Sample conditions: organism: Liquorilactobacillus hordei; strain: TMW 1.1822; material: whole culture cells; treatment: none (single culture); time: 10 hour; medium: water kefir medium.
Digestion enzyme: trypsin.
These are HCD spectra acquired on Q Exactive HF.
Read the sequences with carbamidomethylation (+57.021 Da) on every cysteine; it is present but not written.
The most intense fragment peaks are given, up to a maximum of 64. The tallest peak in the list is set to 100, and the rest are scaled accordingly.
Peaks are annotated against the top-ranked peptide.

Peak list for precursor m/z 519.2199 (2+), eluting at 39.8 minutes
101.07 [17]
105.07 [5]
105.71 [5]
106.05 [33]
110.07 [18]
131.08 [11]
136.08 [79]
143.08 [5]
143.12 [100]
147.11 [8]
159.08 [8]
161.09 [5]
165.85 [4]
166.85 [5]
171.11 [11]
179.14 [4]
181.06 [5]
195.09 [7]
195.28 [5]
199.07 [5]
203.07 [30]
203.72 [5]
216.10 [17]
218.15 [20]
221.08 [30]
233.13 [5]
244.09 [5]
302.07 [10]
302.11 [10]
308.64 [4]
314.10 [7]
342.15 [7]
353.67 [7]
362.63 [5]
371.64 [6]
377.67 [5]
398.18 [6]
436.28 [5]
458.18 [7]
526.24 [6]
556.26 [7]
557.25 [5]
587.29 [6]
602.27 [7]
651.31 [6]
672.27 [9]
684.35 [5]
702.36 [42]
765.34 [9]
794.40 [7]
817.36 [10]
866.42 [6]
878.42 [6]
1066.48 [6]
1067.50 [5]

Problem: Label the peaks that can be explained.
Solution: 101.07 imm(Q), 106.05 y(1), 110.07 imm(H), 136.08 imm(Y), 203.07 y(2)-H2O, 221.08 y(2), 233.13 a(2), 342.15 internal HGF, 398.18 b(3), 458.18 b(8)-NH3++, 526.24 internal PHGFS, 602.27 b(5), 817.36 b(7)

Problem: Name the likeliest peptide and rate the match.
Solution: YPHGFSQDS 0.95